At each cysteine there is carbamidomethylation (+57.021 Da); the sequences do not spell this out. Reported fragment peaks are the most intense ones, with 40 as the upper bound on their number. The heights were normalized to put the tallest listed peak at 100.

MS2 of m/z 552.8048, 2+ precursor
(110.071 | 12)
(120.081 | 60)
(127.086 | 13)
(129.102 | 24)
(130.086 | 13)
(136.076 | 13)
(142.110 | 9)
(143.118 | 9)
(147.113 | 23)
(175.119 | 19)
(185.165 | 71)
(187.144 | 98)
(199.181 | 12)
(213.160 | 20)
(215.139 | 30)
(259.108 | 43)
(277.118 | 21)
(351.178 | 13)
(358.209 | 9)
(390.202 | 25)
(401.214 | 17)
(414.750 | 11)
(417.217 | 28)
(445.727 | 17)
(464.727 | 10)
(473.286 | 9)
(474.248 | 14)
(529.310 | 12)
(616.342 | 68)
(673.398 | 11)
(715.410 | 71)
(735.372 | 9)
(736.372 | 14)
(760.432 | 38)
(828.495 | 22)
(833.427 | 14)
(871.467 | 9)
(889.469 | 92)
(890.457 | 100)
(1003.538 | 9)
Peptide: [+42.0106]-SFLVSKPER
Est. probability: 0.99
Mods: acetylation on the N-terminus; Theoretical neutral mass: 1103.5975 Da; Precursor mass error: -2.2 ppm; Matched intensity: 34%; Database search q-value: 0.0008; Observed mass: 1103.595 Da; Order not fixed by the main ion series: S1-F2, P7-E8
Peak assignments: 120.081 is Imm-F | 175.119 is y1 | 259.108 is b2-H2O | 277.118 is b2 | 358.209 is y6^2+ | 390.202 is b3 | 401.214 is y3 | 414.750 is y7^2+ | 529.310 is y4 | 616.342 is y5 | 715.410 is y6 | 828.495 is y7

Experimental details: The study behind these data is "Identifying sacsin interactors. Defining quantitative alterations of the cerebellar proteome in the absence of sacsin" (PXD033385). Species listed for the study: Homo sapiens and Mus musculus. Mouse cerebellum lysed in 8 M urea, in-solution trypsin digestion, label-free nLC-ESI-MS/MS on Orbitrap Exploris 480; sacsin immunoprecipitation eluates from differentiated SH-SY5Y cells analysed on Q Exactive HF. Conditions of this sample: strain: C57BL/6; material: cerebellum; genotype: wild type; extract: whole tissue lysate (8 M urea); method: Orbitrap Exploris 480. enzyme=trypsin. These are HCD spectra.